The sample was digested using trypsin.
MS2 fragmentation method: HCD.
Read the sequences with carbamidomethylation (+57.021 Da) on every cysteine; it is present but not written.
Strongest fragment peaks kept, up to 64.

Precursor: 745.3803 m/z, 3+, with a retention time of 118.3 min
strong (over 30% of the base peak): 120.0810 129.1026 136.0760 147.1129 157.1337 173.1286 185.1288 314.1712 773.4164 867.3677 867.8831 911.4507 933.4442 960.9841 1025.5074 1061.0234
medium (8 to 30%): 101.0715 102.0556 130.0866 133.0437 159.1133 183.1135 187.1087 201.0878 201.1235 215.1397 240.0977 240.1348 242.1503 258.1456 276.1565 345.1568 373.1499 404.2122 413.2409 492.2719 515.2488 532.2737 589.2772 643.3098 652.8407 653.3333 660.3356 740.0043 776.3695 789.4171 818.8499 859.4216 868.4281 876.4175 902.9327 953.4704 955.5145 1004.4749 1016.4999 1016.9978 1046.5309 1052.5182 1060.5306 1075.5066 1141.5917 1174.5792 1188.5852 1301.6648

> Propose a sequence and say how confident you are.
{"LAEVSQRFEQLCLQQQEK": "99%"}

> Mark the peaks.
Q immonium = 101.0715, E immonium = 102.0556, F immonium = 120.0810, y(1)-H2O = 129.1026, y(1)-NH3 = 130.0866, C(cam) immonium = 133.0437, y(1) = 147.1129, a(2) = 157.1337, VS-CO internal = 159.1133, b(2) = 185.1288, VS internal = 187.1087, AE internal = 201.0878, QL internal = 242.1503, y(2)-H2O = 258.1456, y(2) = 276.1565, b(3) = 314.1712, y(3) = 404.2122, b(4) = 413.2409, y(4)-NH3 = 515.2488, y(4) = 532.2737, y(5)-NH3 = 643.3098, y(5) = 660.3356, y(6) = 773.4164, y(13)-NH3^2 = 859.4216, y(14)-NH3^2 = 902.9327, y(14)^2 = 911.4507, y(7) = 933.4442, y(15)^2 = 960.9841, y(16)-H2O^2 = 1016.4999, y(16)-NH3^2 = 1016.9978, y(16)^2 = 1025.5074, y(8) = 1046.5309, y(17)-NH3^2 = 1052.5182, b(9) = 1060.5306, y(17)^2 = 1061.0234, y(9) = 1174.5792

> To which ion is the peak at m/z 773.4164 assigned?
The m/z 773.4164 peak is y(6), meaning the last 6 residues (LQQQEK), charge 1+.

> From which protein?
Microtubule-actin cross-linking factor 1, isoforms 1/2/3/4/5 (MACF1, Q9UPN3), residues 4195 to 4212.

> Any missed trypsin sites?
1 in total, after R7.

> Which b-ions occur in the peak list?
b2, b3, b4 and b9.